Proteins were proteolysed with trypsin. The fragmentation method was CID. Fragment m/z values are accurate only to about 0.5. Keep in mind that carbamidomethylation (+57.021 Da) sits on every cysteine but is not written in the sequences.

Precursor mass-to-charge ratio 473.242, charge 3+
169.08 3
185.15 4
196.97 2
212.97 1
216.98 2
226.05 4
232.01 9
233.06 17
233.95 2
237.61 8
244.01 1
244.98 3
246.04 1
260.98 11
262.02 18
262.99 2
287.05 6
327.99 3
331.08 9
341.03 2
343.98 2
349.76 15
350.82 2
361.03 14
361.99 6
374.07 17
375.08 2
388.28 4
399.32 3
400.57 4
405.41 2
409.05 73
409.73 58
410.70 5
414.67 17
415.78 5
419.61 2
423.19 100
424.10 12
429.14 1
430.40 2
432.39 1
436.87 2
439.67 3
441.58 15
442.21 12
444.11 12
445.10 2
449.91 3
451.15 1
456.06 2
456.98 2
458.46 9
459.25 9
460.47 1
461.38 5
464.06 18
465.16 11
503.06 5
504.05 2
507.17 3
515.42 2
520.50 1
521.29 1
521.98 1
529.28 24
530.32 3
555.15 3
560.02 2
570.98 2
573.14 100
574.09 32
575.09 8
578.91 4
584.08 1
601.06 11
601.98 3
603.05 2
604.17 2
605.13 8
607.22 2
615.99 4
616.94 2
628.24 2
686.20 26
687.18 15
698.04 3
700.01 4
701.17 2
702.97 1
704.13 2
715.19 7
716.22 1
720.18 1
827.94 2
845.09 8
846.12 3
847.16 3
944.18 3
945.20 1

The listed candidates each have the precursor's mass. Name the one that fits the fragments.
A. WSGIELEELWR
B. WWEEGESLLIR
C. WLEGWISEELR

A, WSGIELEELWR. Per candidate, the matched b and y ions number 11 for A, 3 for B and 4 for C.

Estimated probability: 90%
Peak labels: 237.61 y(3)²⁺, 287.05 b(5)²⁺, 331.08 b(3), 361.03 y(2), 414.67 y(6)-NH3²⁺ or y(6)-H2O²⁺, 423.19 y(6)²⁺, 444.11 b(4), 445.10 b(4) M+1, 529.28 b(9)²⁺, 555.15 b(5)-H2O, 573.14 b(5), 574.09 b(5) M+1, 686.20 b(6), 715.19 y(5)-NH3, 716.22 y(5)-NH3 M+1